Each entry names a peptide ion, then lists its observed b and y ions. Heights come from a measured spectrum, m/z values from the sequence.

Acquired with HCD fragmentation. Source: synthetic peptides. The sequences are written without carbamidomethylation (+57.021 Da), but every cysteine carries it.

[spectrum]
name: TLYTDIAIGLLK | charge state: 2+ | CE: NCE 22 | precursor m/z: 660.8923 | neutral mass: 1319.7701
mz[1106.646]=100 [y(10)]
mz[215.139]=97 [b(2)]
mz[943.582]=46 [y(9)]
mz[553.826]=46 [y(10)^2]
mz[842.535]=22 [y(8)]
mz[378.202]=22 [b(3)]
mz[614.424]=18 [y(6)]
mz[430.302]=15 [y(4)]
mz[727.508]=12 [y(7)]
mz[543.386]=10 [y(5)]
mz[479.250]=8 [b(4)]
mz[260.197]=7 [y(2)]
mz[594.277]=7 [b(5)]
mz[147.113]=4 [y(1)]
mz[707.361]=4 [b(6)]
mz[778.398]=4 [b(7)]
mz[373.281]=3 [y(3)]
mz[891.482]=3 [b(8)]
mz[610.368]=3 [y(11)^2]
mz[1061.588]=2 [b(10)]
mz[948.504]=2 [b(9)]
mz[1219.730]=1 [y(11)]
mz[1174.672]=1 [b(11)]
mz[472.295]=1 [y(9)^2]

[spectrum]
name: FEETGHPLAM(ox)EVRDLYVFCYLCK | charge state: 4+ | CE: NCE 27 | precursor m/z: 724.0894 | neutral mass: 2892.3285
mz[873.080]=100 [y(21)^3]
mz[277.118]=65 [b(2)]
mz[916.415]=44 [b(22)^3]
mz[952.946]=37 [b(16)^2]
mz[890.390]=28 [y(6)]
mz[743.321]=26 [y(5)]
mz[1097.031]=26 [y(17)^2]
mz[916.094]=24 [y(22)^3]
mz[1002.480]=23 [b(17)^2]
mz[796.383]=19 [y(19)^3]
mz[871.414]=19 [b(15)^2]
mz[583.291]=17 [y(4)]
mz[307.143]=17 [y(2)]
mz[731.690]=13 [y(17)^3]
mz[445.699]=12 [y(6)^2]
mz[818.405]=12 [y(12)^2]
mz[147.113]=10 [y(1)]

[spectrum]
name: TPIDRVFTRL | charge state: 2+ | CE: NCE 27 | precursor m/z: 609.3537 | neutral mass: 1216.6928
mz[396.248]=100 [y(6)^2]
mz[543.806]=51 [b(9)^2]
mz[558.830]=15 [y(9)^2]
mz[510.303]=12 [y(8)^2]
mz[132.102]=10 [y(1)]
mz[829.457]=9 [b(7)]
mz[635.388]=7 [y(5)]
mz[199.108]=6 [b(2)]
mz[312.192]=5 [b(3)]
mz[930.504]=5 [b(8)]
mz[427.219]=5 [b(4)]
mz[288.203]=4 [y(2)]

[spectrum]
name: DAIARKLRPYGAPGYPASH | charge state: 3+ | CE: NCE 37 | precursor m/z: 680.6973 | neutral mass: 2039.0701
mz[156.077]=100 [y(1)]
mz[243.109]=23 [y(2)]
mz[815.447]=21 [b(15)^2]
mz[733.915]=19 [b(14)^2]
mz[899.492]=11 [b(17)^2]
mz[411.199]=11 [y(4)]
mz[943.008]=5 [b(18)^2]
mz[863.973]=4 [b(16)^2]
mz[656.878]=4 [b(12)^2]
mz[187.071]=3 [b(2)]
mz[462.791]=3 [b(8)^2]
mz[300.155]=3 [b(3)]
mz[527.294]=2 [b(5)]

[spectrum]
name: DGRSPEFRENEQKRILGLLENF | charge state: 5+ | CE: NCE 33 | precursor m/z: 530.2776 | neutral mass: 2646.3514
mz[709.375]=100 [b(18)^3]
mz[525.295]=40 [y(13)^3]
mz[166.086]=34 [y(1)]
mz[747.070]=30 [b(19)^3]
mz[671.680]=29 [b(17)^3]
mz[790.084]=17 [b(20)^3]
mz[642.284]=7 [b(6)]
mz[659.295]=5 [b(11)^2]
mz[652.673]=3 [b(16)^3]
mz[614.978]=2 [b(15)^3]
mz[280.129]=2 [y(2)]
mz[577.284]=2 [b(14)^3]
mz[416.189]=1 [b(4)]
mz[594.773]=1 [b(10)^2]
mz[473.230]=1 [b(8)^2]
mz[669.365]=1 [y(16)^3]
mz[723.324]=1 [b(12)^2]
mz[537.752]=1 [b(9)^2]
mz[439.865]=1 [b(11)^3]
mz[513.242]=1 [b(5)]
mz[487.280]=1 [y(12)^3]
mz[173.056]=1 [b(2)]

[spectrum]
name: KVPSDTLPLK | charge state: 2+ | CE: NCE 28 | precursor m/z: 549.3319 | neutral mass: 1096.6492
mz[870.493]=100 [y(8)]
mz[435.750]=41 [y(8)^2]
mz[228.171]=16 [b(2)]
mz[357.250]=14 [y(3)]
mz[969.562]=7 [y(9)]
mz[773.440]=5 [y(7)]
mz[571.381]=4 [y(5)]
mz[147.113]=3 [y(1)]
mz[741.414]=2 [b(7)]
mz[485.284]=2 [y(9)^2]
mz[686.408]=2 [y(6)]
mz[951.551]=2 [b(9)]
mz[470.334]=1 [y(4)]
mz[527.282]=1 [b(5)]
mz[260.197]=1 [y(2)]
mz[419.737]=1 [b(8)^2]
mz[628.330]=1 [b(6)]
mz[325.223]=1 [b(3)]
mz[838.467]=1 [b(8)]
mz[476.279]=1 [b(9)^2]